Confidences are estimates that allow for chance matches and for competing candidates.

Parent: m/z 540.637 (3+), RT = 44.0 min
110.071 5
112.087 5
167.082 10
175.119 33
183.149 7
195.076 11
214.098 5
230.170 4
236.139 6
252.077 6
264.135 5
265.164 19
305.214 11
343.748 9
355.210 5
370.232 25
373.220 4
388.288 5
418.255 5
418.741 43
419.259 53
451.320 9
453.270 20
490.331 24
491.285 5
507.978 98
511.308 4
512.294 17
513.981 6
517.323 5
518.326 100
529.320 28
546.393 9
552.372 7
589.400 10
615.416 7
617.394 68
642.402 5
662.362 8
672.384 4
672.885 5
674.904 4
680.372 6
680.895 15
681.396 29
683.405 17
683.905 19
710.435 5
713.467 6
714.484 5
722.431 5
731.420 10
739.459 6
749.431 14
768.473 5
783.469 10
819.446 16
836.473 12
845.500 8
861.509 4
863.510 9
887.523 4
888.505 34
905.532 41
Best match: (+304.21)-NVVPS(+79.97)PLPTRR (confident, 99%)
Modifications: a TMTpro tag on the N-terminus and phosphorylation on S5
Chemical formula: C62[13C]7H120N19[15N]2O21P
Bond coverage: 7 of 10
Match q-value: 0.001
From protein: Calcium-regulated heat-stable protein 1 (CARHSP1, Q9Y2V2)
Precursor neutral mass: 1618.889 Da
Order not fixed by the main ion series: P4-S5, P8-R10
Matched peaks: 175.119 (y1 +R), 529.320 (y4 +PTR), 265.164 (y4^2+), 642.402 (y5 +L), 739.459 (y6 +P), 370.232 (y6^2+), 419.259 (b1 +(+304.21)-N), 518.326 (b2 +V), 617.394 (b3 +V), 511.308 (y4-18), 512.294 (y4-17), 722.431 (y6-17), 905.532 (y8-98), 453.270 (y8-98^2+), 783.469 (b5-98), 490.331 (a2), 589.400 (a3), 507.978 (precursor-98^3+), 355.210 (internal PTR), 112.087 (Imm-R-17), 305.214 (tag ion)

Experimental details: Material from Homo sapiens was analysed. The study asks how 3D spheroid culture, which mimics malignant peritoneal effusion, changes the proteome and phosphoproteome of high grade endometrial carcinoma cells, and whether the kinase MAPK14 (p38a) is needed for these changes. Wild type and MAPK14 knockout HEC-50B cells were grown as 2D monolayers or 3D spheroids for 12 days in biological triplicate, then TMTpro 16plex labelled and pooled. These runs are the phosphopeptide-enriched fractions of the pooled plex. CSK lysis, reduction/alkylation, LysC/trypsin digestion, TMTpro 16plex labelling, pooling, high pH reversed-phase fractionation, Fe-NTA phosphopeptide enrichment; nanoLC on Aurora C18, 100 min gradient, Orbitrap Exploris 480 turboTMTpro, HCD. Sample details: strain: HEC-50B; material: cells; time: 12 days culture; extract: phosphopeptides (Fe-NTA enrichment); mixed conditions: wild type and MAPK14 knockout, 2D monolayer and 3D spheroid; fraction: 2. Protein digestion was performed with trypsin. Acquired on Orbitrap Exploris 480 with HCD.